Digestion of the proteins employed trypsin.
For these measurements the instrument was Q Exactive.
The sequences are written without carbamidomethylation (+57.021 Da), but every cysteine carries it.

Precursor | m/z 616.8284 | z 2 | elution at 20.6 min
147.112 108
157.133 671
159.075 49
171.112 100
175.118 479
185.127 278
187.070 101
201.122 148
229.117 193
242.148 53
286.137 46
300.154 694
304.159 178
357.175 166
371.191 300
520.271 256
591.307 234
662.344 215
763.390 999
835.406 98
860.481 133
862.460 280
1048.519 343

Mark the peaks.
147.11,y1 +K
520.27,y5
591.31,y6 +A
662.34,y7 +A
763.39,y8 +T
862.46,y9 +V
1048.52,y11 +DA
185.13,b2 +AI
300.15,b3 +D
371.19,b4 +A
157.13,a2
159.08,int. GT
171.11,int. AV
187.07,int. DA
201.12,int. VT
229.12,int. ID
286.14,int. DAV

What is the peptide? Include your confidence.
AIDAVTAAGTNTK, probability 0.99

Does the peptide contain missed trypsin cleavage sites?
No.

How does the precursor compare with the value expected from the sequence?
Taking 616.8277 as the calculated m/z, the error equals +1.1 ppm.